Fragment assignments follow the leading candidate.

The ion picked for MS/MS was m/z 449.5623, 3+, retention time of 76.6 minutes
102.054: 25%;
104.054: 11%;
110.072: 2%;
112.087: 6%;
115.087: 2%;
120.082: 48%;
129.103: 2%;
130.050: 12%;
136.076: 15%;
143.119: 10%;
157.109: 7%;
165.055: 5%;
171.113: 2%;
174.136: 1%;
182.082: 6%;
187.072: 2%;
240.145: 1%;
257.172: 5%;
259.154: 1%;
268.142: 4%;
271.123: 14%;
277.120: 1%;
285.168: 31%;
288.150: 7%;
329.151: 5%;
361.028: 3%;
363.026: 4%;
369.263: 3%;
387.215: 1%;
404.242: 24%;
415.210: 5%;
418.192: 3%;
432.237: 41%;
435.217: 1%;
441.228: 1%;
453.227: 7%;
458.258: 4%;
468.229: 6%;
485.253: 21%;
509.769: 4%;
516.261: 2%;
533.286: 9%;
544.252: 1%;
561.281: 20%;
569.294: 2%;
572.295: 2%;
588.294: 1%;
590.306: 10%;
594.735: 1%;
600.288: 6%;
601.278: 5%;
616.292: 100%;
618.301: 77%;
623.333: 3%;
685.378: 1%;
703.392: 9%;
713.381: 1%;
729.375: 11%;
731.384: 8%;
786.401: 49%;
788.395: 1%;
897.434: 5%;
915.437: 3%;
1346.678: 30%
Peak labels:
y(1) 182.08
y(2) 329.15
y(3) 485.25
y(4) 616.29
y(5) 729.38
y(6) 786.40
y(7) 915.44
b(2) 285.17
b(3) 432.24
b(4) 561.28
b(5) 618.30
b(6) 731.38
b(8)++ 509.77
y(3)-NH3 468.23
y(7)-H2O 897.43
b(2)-NH3 268.14
b(3)-NH3 415.21
b(4)-NH3 544.25
b(5)-H2O 600.29
b(5)-NH3 601.28
b(6)-H2O 713.38
a(2) 257.17
a(3) 404.24
a(4) 533.29
a(5) 590.31
a(6) 703.39
p 1346.68
internal-GL-CO 143.12
internal-GL 171.11
internal-EG 187.07
internal-FE 277.12
internal-MR 288.15
internal-MRF 435.22
internal-GLMR 458.26
immonium M 104.05
immonium R-NH3 112.09
immonium F 120.08
immonium Y 136.08
First choice: RQFEGLMRFY (99%)
Calculated mass: 1345.6601 Da | Mass error: +3.7 ppm | Intensity explained: 85% | Backbone bonds with an ion: 8 of 9 | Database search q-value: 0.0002 | Source protein: Two pore channel protein 1 (TPCN1, Q9ULQ1) | Position in protein: 361-370 | Measured neutral mass: 1345.665 Da

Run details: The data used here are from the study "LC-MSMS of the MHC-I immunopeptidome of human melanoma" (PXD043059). Sample origin: Homo sapiens. Recorded for this sample: extract: MHC class I immunoprecipitated peptides. Data were acquired on peptides that had not been treated with a protease. Acquired on orbitrap.